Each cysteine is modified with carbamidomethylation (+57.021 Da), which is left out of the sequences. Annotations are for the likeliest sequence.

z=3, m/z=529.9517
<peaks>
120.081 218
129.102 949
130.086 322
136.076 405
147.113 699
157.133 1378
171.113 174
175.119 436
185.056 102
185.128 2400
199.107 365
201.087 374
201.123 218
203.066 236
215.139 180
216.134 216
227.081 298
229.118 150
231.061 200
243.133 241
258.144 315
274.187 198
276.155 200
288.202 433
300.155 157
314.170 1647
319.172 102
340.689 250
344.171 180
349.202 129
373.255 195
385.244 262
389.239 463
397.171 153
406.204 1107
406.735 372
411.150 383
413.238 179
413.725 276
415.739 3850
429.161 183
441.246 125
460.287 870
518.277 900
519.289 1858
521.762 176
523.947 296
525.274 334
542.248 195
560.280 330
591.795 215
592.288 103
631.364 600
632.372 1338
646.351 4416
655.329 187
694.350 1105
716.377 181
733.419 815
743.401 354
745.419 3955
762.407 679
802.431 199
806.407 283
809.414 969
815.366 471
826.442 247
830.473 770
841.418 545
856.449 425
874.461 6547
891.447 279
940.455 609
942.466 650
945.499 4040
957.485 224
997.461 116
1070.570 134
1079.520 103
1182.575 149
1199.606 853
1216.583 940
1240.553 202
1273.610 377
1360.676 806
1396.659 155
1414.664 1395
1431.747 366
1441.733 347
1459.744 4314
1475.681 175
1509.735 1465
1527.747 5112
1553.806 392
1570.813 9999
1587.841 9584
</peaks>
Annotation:
| m/z | ion |
|---|---|
| 147.11 | y1 +K |
| 276.16 | y2 +E |
| 389.24 | y3 +L |
| 518.28 | y4 +E |
| 631.36 | y5 +L |
| 762.41 | y6 +M |
| 891.45 | y7 +E |
| 1360.68 | y11 |
| 1459.74 | y12 +V |
| 349.20 | b6^2 |
| 826.44 | b7 +E |
| 413.73 | b7^2 |
| 957.49 | b8 +M |
| 1070.57 | b9 +L |
| 1199.61 | b10 +E |
| 1441.73 | b12 +LE |
| 129.10 | y1-18 |
| 130.09 | y1-17 |
| 258.14 | y2-18 |
| 340.69 | b6-17^2 |
| 809.41 | b7-17 |
| 940.46 | b8-17 |
| 1182.58 | b10-17 |
| 591.80 | b10-17^2 |
| 523.95 | parent-18^3 |
| 1587.84 | parent |
Putative peptide: KVRPSEEMLELEK
Posterior probability: 99%
Mods: none
Calculated monoisotopic mass: 1586.8338 Da
Cleavages seen: 9 of 12
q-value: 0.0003
Protein: PALM2-AKAP2 fusion protein (PALM2AKAP2, Q9Y2D5)
Organism: Homo sapiens
Precursor neutral mass: 1586.833 Da
Residues whose order the peaks leave open: R3-E6

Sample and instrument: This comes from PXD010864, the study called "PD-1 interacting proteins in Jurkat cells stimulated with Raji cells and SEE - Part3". The biological material was derived from Homo sapiens. Experimental condition: strain: Jurkat T cells with Raji B cells; material: cell lysate; extract: Strep-Tactin affinity purification of PD-1 complexes. The peptides come from proteins digested with trypsin. Instrument for these spectra: Orbitrap Fusion Lumos. Fragments with a clear isotope pattern were recalculated as singly charged ions.